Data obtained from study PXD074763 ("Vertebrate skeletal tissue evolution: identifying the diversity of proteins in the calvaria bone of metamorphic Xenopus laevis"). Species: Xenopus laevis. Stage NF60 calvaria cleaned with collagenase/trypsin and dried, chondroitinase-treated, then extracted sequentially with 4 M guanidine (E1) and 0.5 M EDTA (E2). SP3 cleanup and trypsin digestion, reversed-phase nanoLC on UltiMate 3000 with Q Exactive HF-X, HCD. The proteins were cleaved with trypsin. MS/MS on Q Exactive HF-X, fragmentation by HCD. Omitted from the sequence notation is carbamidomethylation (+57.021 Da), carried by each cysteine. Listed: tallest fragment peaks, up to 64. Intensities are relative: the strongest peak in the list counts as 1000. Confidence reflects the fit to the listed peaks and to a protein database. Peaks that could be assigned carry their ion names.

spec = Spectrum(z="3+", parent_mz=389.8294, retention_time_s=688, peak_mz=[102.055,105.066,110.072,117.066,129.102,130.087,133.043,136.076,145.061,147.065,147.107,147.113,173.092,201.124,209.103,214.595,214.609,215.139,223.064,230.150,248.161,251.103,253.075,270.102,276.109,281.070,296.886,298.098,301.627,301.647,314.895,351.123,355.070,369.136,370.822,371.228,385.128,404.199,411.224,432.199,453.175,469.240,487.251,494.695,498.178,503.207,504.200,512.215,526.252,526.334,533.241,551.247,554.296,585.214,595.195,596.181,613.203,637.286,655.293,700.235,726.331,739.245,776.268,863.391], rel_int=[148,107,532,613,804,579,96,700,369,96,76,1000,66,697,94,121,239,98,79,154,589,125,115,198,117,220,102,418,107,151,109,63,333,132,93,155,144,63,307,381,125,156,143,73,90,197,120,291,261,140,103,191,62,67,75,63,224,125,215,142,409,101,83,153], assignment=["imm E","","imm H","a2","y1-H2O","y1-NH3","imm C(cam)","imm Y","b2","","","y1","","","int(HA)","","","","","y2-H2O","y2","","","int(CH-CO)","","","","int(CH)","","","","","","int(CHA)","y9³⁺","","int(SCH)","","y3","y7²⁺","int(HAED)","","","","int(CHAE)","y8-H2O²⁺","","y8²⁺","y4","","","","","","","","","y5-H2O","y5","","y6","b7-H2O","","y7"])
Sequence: GSCHAEDYTK
Conf.: 0.99
Modified residues: only the fixed ones
Formula: C47H70N14O19S
Monoisotopic mass: 1166.4662 Da
Mass error: +0.1 ppm
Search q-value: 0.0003
Stretches of unproven order: none